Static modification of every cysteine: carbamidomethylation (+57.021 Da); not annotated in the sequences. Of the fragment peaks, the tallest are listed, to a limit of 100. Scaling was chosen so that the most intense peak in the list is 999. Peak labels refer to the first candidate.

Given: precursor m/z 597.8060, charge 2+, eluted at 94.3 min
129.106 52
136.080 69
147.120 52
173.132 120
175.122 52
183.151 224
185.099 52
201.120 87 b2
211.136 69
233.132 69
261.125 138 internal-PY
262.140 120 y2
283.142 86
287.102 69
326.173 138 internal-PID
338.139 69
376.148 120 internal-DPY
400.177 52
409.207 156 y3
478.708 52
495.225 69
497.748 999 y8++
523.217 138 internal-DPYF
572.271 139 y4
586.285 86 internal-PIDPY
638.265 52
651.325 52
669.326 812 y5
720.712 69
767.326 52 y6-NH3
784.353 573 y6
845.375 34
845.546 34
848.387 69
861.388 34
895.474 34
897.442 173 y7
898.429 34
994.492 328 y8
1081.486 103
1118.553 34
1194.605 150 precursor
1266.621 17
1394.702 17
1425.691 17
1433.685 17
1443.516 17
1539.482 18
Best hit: LSPIDPYFDK
Assignment confidence: confident, 99%
Elemental formula: C57H83N11O17; Monoisotopic mass: 1193.5968 Da; Mass error: +0.5 ppm; Intensity explained: 70%; Backbone bonds with an ion: 7 of 9; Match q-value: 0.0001; Protein match: UDP-arabinopyranose mutase 1 (RGP1, Q9SRT9); Protein's organism: Arabidopsis thaliana; Precursor neutral mass: 1193.597 Da; Order not fixed by the main ion series: L1-S2, D9-K10

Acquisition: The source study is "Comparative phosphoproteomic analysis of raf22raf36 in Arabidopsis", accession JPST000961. Source organism: Arabidopsis thaliana. Protease for the digest: trypsin. Instrument: TripleTOF 5600.